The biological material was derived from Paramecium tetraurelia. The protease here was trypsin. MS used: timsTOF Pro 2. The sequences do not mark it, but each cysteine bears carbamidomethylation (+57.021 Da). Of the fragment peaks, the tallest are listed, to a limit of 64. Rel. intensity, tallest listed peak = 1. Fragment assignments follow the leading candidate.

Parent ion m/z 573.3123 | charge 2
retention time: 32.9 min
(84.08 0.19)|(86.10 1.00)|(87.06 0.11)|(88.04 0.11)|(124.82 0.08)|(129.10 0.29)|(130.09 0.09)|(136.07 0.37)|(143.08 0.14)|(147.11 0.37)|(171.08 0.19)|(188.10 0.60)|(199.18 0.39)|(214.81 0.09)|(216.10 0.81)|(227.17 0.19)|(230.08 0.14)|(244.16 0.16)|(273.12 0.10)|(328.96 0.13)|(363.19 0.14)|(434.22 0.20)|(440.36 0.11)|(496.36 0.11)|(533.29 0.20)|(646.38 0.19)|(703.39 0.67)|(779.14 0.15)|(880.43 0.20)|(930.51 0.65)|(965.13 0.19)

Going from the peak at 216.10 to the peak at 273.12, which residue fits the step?
It works out to 57.02, which fits glycine (G) (residue mass 57.02).

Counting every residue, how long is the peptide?
12 residues.

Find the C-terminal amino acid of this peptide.
Lysine, i.e. K.

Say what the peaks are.
ion	m/z
y_1+	147.11
y_3+	363.19
y_4+	434.22
y_5+	533.29
y_6+	646.38
y_7+	703.39
y_10+	930.51
b_2+	216.10
b_3+	273.12
y_1-H2O+	129.10
y_1-NH3+	130.09
a_1+	87.06
a_2+	188.10
imm K-NH3	84.08
imm L/I	86.10

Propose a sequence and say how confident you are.
NTGGLGIVASEK
Assignment confidence: 0.99

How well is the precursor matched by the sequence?
+1.1 ppm, based on a calculated m/z of 573.3117.

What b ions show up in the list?
b2 and b3.